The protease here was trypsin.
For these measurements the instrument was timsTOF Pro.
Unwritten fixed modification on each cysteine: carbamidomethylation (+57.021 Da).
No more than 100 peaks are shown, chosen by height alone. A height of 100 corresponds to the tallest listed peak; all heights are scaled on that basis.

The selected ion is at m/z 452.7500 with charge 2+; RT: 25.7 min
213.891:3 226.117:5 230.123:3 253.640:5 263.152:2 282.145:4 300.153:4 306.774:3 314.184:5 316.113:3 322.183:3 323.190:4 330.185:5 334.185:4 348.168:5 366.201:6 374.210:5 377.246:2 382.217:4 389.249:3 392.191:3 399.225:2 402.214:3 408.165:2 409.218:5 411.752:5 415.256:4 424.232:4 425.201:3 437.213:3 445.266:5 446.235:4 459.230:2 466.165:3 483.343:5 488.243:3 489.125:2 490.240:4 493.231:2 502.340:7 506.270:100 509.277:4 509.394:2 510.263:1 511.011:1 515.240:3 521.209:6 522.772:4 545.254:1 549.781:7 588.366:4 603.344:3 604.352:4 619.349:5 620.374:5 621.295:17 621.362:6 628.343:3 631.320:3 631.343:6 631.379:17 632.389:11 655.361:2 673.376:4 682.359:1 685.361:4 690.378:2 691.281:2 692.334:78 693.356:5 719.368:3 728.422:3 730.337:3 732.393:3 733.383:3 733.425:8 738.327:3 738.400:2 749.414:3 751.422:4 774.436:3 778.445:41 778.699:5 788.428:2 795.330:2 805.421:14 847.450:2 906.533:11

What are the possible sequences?
  VLADPSFR (99%)

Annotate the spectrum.
y(4)^2+ at 253.640, int LAD at 300.153, y(2) at 322.183, y(3)-NH3 at 392.191, b(4) at 399.225, y(3) at 409.218, y(4) at 506.270, y(5) at 621.295, y(6) at 692.334, y(7) at 805.421

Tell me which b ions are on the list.
b4.